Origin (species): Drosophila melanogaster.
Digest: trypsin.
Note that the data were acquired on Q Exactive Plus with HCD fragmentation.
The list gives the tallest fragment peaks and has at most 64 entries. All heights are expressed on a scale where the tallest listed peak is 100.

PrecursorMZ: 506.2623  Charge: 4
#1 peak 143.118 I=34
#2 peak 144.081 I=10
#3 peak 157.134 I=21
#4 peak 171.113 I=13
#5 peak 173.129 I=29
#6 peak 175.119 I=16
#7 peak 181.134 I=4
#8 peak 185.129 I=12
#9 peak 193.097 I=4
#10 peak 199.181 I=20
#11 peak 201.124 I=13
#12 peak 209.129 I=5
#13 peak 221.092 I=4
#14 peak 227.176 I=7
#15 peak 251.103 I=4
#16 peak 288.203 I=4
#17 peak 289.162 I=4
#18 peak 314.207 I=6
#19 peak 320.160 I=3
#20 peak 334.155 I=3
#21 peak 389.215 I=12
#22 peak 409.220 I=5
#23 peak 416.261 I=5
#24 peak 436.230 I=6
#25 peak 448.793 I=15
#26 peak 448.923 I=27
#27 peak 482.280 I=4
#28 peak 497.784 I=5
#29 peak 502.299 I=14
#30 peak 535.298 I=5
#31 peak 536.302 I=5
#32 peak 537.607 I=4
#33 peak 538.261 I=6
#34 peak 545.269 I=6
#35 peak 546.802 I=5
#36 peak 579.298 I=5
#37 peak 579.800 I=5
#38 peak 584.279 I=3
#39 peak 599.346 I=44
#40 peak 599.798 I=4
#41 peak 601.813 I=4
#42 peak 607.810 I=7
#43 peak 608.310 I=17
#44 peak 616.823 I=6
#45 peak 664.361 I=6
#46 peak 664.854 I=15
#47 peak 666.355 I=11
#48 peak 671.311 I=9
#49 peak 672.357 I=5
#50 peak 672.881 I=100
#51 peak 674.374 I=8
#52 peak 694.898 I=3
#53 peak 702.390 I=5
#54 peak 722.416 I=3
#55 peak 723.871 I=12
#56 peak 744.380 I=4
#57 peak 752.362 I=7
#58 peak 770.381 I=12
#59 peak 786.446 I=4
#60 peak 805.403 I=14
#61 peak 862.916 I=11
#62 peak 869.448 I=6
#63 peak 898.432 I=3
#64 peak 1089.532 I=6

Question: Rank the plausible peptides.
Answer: LLADYDVERPDFGDKLR
ID confidence: high

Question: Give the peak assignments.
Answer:
m/z 199.181: a(2)
m/z 608.310: y(10)-NH3 2+
m/z 175.119: y(1)
m/z 805.403: y(13) 2+
m/z 723.871: y(12) 2+
m/z 862.916: y(14) 2+
m/z 666.355: y(11) 2+
m/z 227.176: b(2)
m/z 616.823: y(10) 2+
m/z 288.203: y(2)
m/z 898.432: y(15) 2+

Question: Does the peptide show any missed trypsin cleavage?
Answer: Missed sites: 1, after K15.

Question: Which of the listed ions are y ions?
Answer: y1, y2, y10, y11, y12, y13, y14 and y15.